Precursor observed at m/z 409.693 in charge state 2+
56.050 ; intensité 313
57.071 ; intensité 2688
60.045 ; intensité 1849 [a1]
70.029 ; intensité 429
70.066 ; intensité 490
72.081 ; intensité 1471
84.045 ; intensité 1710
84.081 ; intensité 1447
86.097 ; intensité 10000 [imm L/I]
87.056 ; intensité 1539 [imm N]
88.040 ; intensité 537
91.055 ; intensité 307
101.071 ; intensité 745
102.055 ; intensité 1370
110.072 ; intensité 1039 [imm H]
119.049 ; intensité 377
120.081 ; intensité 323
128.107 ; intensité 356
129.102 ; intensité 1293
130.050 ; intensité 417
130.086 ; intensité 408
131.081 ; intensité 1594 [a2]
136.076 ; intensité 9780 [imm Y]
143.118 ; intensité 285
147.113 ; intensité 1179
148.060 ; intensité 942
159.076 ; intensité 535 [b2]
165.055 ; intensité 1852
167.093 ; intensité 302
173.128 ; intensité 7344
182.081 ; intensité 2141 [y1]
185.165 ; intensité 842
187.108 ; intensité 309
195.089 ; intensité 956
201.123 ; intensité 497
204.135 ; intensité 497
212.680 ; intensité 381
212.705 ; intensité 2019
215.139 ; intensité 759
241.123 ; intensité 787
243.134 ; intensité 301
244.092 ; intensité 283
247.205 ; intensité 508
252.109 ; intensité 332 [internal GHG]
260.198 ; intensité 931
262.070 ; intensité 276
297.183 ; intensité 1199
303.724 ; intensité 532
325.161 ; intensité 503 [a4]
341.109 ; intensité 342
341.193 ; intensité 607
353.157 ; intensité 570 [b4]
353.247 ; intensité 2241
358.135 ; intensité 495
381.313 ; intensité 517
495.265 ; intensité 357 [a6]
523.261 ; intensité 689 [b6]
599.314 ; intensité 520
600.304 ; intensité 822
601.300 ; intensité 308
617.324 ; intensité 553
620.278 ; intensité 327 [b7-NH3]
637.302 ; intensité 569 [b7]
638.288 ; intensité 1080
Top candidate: SAGHGLNY
P(correct): 50%
Other contenders: none found
Precursor neutral mass: 817.371 Da

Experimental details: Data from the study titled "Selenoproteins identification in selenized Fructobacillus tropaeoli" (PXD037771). This sample is of Fructobacillus tropaeoli origin. The sample: strain: CRL 2034; material: cell-free extract; medium: MRSf; time: 24 h growth; extract: size-exclusion chromatography selenium peak fraction, trypsin digest. The proteins were cleaved with trypsin. Spectra from Q Exactive HF, fragmentation method HCD.